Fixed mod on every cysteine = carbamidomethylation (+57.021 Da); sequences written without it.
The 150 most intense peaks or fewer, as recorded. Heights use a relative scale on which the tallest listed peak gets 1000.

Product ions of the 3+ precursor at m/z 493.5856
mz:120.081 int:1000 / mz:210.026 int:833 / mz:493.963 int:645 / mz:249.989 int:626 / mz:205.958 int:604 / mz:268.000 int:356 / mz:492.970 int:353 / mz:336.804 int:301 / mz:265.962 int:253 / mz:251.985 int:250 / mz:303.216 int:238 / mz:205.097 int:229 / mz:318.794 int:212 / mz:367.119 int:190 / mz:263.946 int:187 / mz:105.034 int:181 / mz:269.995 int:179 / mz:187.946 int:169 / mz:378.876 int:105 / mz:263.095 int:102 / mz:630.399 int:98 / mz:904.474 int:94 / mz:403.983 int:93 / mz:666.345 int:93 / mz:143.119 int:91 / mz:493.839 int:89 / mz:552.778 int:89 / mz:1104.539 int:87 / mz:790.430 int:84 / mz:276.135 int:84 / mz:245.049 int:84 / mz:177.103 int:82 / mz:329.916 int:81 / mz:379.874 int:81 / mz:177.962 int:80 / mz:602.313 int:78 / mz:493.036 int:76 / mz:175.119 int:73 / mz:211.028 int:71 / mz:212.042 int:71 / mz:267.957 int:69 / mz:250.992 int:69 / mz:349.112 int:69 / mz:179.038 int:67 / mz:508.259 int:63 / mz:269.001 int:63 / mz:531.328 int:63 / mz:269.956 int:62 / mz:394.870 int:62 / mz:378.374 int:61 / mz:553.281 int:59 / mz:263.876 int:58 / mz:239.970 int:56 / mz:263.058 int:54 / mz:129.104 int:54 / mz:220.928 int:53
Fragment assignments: y1 +R at 175.119 | y2 +K at 303.216 | y4 +LD at 531.328 | y5 +V at 630.399 | y6 +C at 790.430 | y7 +N at 904.474 | y9 +AE at 1104.539 | y9^2+ at 552.778 | y10^2+ +V at 602.313 | y12^2+ +GA at 666.345 | b2 +FG at 205.097 | b3 +A at 276.135 | y8-H2O^2+ at 508.259 | a2 at 177.103 | immonium F at 120.081 | y9^2+ isotope at 553.281
Candidate sequences: {"FGAVAENCVLDKR": "99%"}
Modified residues: only the fixed ones; Formula: C63H103N19O20S; Bond coverage: 10 of 12; Precursor neutral mass: 1477.735 Da; Stretches of unproven order: A5-E6, L10-D11

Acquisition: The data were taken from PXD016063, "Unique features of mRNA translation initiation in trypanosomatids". The study's record names Leishmania tarentolae and Trypanosoma cruzi strain CL Brener. The study determines the cryo-EM structure of the 43S pre-initiation complex from Trypanosoma cruzi and compares features with mammals. Mass spectrometry identified the protein composition of purified initiation complexes, including a kinetoplastid-specific DDX60-like helicase. Proteins were subjected to digestion with trypsin. Data were collected on Q Exactive.